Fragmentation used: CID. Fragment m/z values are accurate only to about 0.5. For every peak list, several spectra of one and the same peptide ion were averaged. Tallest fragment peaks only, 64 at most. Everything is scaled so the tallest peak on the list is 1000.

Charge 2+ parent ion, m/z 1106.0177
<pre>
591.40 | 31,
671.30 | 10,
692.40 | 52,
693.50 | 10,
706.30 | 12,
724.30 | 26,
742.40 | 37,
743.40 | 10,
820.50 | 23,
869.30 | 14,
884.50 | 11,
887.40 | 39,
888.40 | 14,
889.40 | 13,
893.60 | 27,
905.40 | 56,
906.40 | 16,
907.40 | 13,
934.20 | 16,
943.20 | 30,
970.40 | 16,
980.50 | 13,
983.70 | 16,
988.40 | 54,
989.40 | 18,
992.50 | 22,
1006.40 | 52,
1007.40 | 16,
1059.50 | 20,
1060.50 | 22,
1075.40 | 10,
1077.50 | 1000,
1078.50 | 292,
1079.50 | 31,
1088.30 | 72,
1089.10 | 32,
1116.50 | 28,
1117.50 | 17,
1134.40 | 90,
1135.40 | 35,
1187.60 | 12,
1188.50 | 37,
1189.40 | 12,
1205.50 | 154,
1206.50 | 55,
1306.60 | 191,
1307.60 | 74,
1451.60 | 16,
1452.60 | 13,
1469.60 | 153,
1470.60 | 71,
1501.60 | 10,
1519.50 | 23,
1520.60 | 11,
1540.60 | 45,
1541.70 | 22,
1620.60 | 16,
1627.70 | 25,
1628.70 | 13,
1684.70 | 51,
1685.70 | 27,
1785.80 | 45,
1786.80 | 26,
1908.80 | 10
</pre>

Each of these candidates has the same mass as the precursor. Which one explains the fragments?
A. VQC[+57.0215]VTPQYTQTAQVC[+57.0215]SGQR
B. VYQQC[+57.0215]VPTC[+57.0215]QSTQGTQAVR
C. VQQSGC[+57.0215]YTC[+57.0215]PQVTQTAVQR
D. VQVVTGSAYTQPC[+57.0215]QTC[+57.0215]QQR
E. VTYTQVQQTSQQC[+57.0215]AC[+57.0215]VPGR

Candidate D: VQVVTGSAYTQPC[+57.0215]QTC[+57.0215]QQR.

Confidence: very strong
Interpreted peaks: 591.40 = y4; 692.40 = y5; 693.50 = y5 M+1; 724.30 = b8-H2O; 742.40 = b8; 743.40 = b8 M+1; 820.50 = y6; 887.40 = b9-H2O; 893.60 = y15²⁺; 905.40 = b9; 906.40 = b9 M+1; 943.20 = y16²⁺; 988.40 = b10-H2O; 992.50 = y17²⁺; 1006.40 = b10; 1007.40 = b10 M+1; 1059.50 = y8-H2O; 1060.50 = y8-NH3; 1077.50 = y8; 1078.50 = y8 M+1; 1116.50 = b11-H2O; 1134.40 = b11; 1135.40 = b11 M+1; 1188.50 = y9-NH3; 1189.40 = y9-NH3 M+1; 1205.50 = y9; 1206.50 = y9 M+1; 1306.60 = y10; 1307.60 = y10 M+1; 1469.60 = y11; 1470.60 = y11 M+1; 1540.60 = y12; 1541.70 = y12 M+1; 1627.70 = y13; 1628.70 = y13 M+1; 1684.70 = y14; 1685.70 = y14 M+1; 1785.80 = y15; 1786.80 = y15 M+1